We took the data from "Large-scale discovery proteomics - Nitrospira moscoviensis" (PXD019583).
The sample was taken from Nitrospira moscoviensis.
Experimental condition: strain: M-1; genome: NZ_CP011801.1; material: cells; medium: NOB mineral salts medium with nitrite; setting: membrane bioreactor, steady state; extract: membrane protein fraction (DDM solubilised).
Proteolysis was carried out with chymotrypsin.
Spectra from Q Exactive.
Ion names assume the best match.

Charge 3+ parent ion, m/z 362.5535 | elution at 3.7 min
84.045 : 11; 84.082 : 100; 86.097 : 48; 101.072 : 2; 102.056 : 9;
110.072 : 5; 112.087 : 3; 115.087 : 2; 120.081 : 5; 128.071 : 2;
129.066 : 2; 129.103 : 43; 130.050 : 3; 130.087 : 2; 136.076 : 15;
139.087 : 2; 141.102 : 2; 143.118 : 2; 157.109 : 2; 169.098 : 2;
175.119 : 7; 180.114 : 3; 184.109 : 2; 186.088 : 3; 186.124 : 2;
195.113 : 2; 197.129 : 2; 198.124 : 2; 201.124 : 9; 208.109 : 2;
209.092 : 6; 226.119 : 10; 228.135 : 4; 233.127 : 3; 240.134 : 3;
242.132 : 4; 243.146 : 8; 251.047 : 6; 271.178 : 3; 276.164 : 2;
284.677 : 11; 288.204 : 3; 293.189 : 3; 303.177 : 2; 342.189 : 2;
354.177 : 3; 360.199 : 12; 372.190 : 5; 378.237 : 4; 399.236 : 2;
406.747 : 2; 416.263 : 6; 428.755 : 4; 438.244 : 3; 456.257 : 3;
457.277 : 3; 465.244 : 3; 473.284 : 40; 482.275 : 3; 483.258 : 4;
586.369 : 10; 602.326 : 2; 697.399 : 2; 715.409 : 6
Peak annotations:
| m/z | ion |
|---|---|
| 288.204 | y2 +RL |
| 416.263 | y3 +Q |
| 473.284 | y4 +G |
| 586.369 | y5 +I |
| 715.409 | y6 +E |
| 243.146 | b2 +KN |
| 186.124 | b3²⁺ +K |
| 271.178 | y2-NH3 |
| 399.236 | y3-NH3 |
| 456.257 | y4-NH3 |
| 697.399 | y6-H2O |
| 226.119 | b2-NH3 |
| 482.275 | b4-H2O |
| 483.258 | b4-NH3 |
| 242.132 | b4-NH3²⁺ |
| 342.189 | internal GQR |
| 354.177 | internal NKE-H2O |
| 372.190 | internal NKE |
| 84.045 | E-H2O immonium |
| 84.082 | K-NH3 immonium |
| 86.097 | L/I immonium |
| 101.072 | Q immonium |
| 102.056 | E immonium |
| 112.087 | R-NH3 immonium |
Interpretation: KNKEIGQRL 0.99
Chemical formula: C46H84N16O14 | Theoretical neutral mass: 1084.6353 Da | Precursor error: +3.1 ppm | Matched intensity: 60% | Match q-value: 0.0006 | From protein: Transcriptional regulator, LuxR family (NITMOv2_4457, A0A0K2GIR6) | Location: 45-53 | Taxon: Nitrospira moscoviensis | Precursor neutral mass: 1084.639 Da